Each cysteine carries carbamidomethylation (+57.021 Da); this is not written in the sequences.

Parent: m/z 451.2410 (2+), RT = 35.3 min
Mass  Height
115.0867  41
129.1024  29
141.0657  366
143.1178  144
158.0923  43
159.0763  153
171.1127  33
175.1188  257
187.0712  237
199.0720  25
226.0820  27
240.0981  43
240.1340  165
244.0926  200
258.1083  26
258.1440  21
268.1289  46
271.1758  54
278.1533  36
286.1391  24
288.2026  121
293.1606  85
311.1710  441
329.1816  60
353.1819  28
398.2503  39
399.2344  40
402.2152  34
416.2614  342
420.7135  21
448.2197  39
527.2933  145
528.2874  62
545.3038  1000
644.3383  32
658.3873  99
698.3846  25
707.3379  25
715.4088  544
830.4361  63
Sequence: ADGLEQLR 0.99
Modifications: none
Formula: C37H64N12O14
Monoisotopic mass: 900.4665 Da
Cleavages seen: 7 of 7
Protein: Deoxyhypusine hydroxylase (DOHH, Q9BU89)
Residues: 291-298
Neutral mass: 900.467 Da
Order not shown by the fragments: none
Explained peaks: 143.1178 [internal GL-CO]; 158.0923 [y(1)-NH3]; 159.0763 [a(2)]; 171.1127 [internal GL]; 175.1188 [y(1)]; 187.0712 [b(2)]; 226.0820 [b(3)-H2O]; 240.0981 [internal EQ-H2O]; 244.0926 [b(3)]; 258.1083 [internal EQ]; 271.1758 [y(2)-NH3]; 286.1391 [internal DGL]; 288.2026 [y(2)]; 398.2503 [y(3)-H2O]; 399.2344 [y(3)-NH3]; 416.2614 [y(3)]; 527.2933 [y(4)-H2O]; 545.3038 [y(4)]; 658.3873 [y(5)]; 698.3846 [y(6)-NH3]; 715.4088 [y(6)]; 830.4361 [y(7)]

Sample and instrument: Species of origin: Homo sapiens. Peptides were fragmented with HCD.